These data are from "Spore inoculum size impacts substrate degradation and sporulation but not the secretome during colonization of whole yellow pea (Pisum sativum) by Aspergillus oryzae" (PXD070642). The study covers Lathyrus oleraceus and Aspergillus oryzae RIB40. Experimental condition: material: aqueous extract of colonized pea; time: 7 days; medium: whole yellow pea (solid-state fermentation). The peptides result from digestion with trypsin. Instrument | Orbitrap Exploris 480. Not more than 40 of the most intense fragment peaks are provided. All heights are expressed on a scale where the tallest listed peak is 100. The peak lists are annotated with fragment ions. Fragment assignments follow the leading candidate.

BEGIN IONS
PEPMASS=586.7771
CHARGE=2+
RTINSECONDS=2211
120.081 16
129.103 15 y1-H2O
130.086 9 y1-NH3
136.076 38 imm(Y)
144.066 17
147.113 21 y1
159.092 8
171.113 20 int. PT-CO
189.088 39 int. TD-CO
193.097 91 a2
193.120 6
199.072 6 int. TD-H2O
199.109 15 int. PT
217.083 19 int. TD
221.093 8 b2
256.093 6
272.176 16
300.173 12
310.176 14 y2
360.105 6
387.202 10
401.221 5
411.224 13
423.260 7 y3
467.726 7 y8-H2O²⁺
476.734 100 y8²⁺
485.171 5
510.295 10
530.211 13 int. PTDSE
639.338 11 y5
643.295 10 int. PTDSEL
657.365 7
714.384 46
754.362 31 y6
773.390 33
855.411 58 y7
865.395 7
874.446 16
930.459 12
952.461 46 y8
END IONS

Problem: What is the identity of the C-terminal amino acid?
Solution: K, lysine.

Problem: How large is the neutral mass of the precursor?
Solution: The neutral mass is 1171.540 Da, from (m/z − 1.00728) × 2.

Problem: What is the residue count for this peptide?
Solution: The peptide has 10 residues.

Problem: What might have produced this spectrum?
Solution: GYPTDSELYK (99%)

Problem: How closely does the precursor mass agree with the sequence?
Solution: The expected m/z is 586.7771, making the error -0.1 ppm.

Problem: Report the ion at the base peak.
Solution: At m/z 476.734 the ion is y8²⁺, which denotes the last 8 residues (PTDSELYK), charge 2+.

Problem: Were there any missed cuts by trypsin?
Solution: No missed cleavages.

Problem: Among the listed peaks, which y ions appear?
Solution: y1, y2, y3, y5, y6, y7 and y8.